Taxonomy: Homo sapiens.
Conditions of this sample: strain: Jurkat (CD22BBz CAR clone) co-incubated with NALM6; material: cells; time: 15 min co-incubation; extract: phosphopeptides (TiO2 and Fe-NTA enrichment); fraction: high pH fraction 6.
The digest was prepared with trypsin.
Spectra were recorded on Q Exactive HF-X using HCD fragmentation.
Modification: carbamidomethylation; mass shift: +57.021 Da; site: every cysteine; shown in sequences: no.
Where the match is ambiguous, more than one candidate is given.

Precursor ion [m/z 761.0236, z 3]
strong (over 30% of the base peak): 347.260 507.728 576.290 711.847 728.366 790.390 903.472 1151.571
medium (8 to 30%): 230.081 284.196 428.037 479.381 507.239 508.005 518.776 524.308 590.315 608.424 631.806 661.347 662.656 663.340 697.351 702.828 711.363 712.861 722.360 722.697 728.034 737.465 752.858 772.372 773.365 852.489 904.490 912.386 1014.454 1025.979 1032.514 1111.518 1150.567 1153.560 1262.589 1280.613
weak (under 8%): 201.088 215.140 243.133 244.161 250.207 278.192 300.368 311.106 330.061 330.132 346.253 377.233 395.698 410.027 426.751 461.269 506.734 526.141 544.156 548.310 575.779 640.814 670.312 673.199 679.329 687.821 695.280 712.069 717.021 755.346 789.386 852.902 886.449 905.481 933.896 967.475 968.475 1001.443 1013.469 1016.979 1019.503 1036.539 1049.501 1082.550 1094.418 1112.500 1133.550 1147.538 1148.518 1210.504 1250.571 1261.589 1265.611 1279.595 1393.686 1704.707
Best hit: K(+4.03)GAAEEAELEDS(+79.97)DDEEK(+4.03)PVK(+4.03)
Estimated confidence: 99%
Competing matches: none in contention
Modifications: a SILAC label on K1, phosphorylation on S12, a SILAC label on K17 and a SILAC label on K20
Chemical formula: C90H134[2H]12N23O43P
Calculated mass: 2280.0436 Da
Mass error: +2.4 ppm
Share of listed intensity explained: 48%
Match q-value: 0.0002
Neutral mass: 2280.049 Da
What each peak is: 201.088 (internal AE); 215.140 (internal EL-CO); 243.133 (internal EL); 244.161 (b3-NH3); 250.207 (y2); 330.132 (internal AEE); 347.260 (y3); 395.698 (b8^2); 426.751 (y7^2); 461.269 (b5); 479.381 (y4); 518.776 (y9-H3PO4^2); 576.290 (y10-H3PO4^2); 590.315 (b6); 608.424 (y5); 640.814 (y11-H3PO4^2); 661.347 (b7); 697.351 (y12-H3PO4^2); 728.366 (p-H3PO4^3); 737.465 (y6); 755.346 (p-NH3^3); 772.372 (b8-H2O); 773.365 (b8-NH3); 790.390 (b8); 852.489 (y7); 886.449 (b9-NH3); 903.472 (b9); 1016.979 (b19-H3PO4^2); 1025.979 (y19-H3PO4^2); 1032.514 (b10); 1036.539 (y9-H3PO4); 1147.538 (b11); 1151.571 (y10-H3PO4); 1280.613 (y11-H3PO4); 1393.686 (y12-H3PO4); 1704.707 (b16-H3PO4)